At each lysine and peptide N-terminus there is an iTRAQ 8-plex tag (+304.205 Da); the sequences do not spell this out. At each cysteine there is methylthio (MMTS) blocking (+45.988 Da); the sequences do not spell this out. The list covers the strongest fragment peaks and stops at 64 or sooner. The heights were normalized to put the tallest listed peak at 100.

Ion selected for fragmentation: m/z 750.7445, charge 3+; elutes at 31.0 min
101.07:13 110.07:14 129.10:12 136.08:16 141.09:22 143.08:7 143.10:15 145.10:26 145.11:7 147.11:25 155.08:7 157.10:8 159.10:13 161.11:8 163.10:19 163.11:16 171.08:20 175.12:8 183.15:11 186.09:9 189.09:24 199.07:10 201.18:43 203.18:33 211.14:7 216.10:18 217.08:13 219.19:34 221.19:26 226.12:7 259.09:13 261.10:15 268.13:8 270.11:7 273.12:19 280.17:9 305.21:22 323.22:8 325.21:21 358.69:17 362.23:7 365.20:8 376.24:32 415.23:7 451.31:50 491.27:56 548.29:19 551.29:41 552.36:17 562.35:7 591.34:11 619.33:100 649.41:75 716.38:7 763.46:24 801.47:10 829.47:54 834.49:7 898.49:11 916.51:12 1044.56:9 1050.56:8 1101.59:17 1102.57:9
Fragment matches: 451.31 -> y1+ +K | 552.36 -> y2+ +T | 649.41 -> y3+ +P | 325.21 -> y3++ | 763.46 -> y4+ +N | 834.49 -> y5+ +A | 1050.56 -> y7+ +DT | 376.24 -> b1+ +A | 491.27 -> b2+ +N(deam) | 548.29 -> b3+ +G | 619.33 -> b4+ +A | 716.38 -> b5+ +P | 829.47 -> b6+ +I | 916.51 -> b7+ +S | 1044.56 -> b8+ +Q | 1101.59 -> b9+ +G | 898.49 -> b7-H2O+ | 591.34 -> a4+ | 801.47 -> a6+ | 129.10 -> int(GV-CO) | 157.10 -> int(GV) | 183.15 -> int(PI-CO) | 186.09 -> int(QG) | 189.09 -> int(DT-CO) | 199.07 -> int(DT-H2O) | 211.14 -> int(PI) | 216.10 -> int(SQ) | 217.08 -> int(DT) | 226.12 -> int(GAP) | 273.12 -> int(SQG) | 101.07 -> imm Q | 305.21 -> tag ion
Proposed peptides: {"AN(deam)GAPISQGVDTANPTK": "very strong, 99%"}
Modified residues: deamidation on N2; Calculated mass: 2249.2113 Da; Precursor error: +0.2 ppm; Intensity explained: 58%; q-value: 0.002; Measured neutral mass: 2249.212 Da

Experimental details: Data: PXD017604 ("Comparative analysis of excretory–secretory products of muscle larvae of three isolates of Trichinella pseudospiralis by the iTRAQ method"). Species sampled: Trichinella pseudospiralis. Conditions of this sample: material: excretory-secretory products of muscle larvae; time: muscle larva stage; isolates mixed: USA, Australia, Russia (2 channels each). Protein cleavage by trypsin. Analysis was carried out on Q Exactive.